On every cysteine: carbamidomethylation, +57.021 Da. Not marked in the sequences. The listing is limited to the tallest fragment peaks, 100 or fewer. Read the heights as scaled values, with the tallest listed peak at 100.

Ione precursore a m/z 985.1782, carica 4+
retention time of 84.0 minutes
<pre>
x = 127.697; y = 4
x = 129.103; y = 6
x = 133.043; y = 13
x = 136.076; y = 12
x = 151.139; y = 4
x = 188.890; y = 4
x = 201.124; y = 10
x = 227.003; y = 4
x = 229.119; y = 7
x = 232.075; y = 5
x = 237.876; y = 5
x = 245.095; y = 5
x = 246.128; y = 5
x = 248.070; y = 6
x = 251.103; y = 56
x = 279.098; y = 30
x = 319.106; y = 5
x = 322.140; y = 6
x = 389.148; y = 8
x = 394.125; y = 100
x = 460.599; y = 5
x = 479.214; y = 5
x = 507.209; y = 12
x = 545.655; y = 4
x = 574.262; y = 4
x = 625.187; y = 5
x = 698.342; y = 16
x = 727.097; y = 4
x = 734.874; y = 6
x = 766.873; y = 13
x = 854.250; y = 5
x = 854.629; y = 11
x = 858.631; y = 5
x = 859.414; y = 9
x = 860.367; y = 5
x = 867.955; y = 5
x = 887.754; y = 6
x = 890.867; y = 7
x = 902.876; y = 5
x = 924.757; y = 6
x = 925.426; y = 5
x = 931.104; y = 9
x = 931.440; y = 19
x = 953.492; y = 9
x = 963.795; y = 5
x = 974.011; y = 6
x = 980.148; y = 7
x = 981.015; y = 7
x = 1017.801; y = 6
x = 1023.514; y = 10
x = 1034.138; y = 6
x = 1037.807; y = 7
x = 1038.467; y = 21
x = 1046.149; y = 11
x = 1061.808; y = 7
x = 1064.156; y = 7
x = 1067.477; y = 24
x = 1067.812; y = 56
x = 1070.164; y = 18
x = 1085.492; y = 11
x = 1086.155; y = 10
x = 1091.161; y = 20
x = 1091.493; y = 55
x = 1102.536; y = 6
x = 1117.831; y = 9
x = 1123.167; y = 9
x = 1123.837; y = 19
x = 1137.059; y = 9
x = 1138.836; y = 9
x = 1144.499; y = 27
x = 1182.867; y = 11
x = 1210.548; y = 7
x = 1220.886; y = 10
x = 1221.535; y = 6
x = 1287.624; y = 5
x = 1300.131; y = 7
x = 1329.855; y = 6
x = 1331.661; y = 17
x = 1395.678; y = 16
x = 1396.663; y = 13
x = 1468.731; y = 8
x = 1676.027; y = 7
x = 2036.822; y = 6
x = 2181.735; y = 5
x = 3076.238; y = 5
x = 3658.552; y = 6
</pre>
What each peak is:
394.13  b3
1067.81  y27³⁺ 13C
251.10  a2
1091.49  y28³⁺ 13C
279.10  b2
1144.50  y29³⁺
1067.48  y27³⁺
1038.47  y26³⁺
1091.16  y28³⁺
1395.68  y11
698.34  y11²⁺
766.87  y12²⁺
133.04  Imm-C(cam)
507.21  b4
136.08  Imm-Y
389.15  internal DLC
1468.73  y12-CH4SO
887.75  y23³⁺
734.87  y12-CH4SO²⁺
479.21  a4
925.43  y15²⁺
1287.62  y22²⁺
319.11  internal CAS
Top candidate: DYDLCASCYESGATTTRHTTDHPM[+15.9949]QCILTRVDF [highly likely, 90%]
Molecular formula: C163H249N47O59S4; Calculated mass: 3936.6812 Da; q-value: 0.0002; Order not shown by the fragments: D1-Y2, C8-E10, G12-H18, T19-D21, P23-F33

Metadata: Proteolysis was carried out with Asp-N. The spectra come from Orbitrap Exploris 480, and fragmentation was by HCD.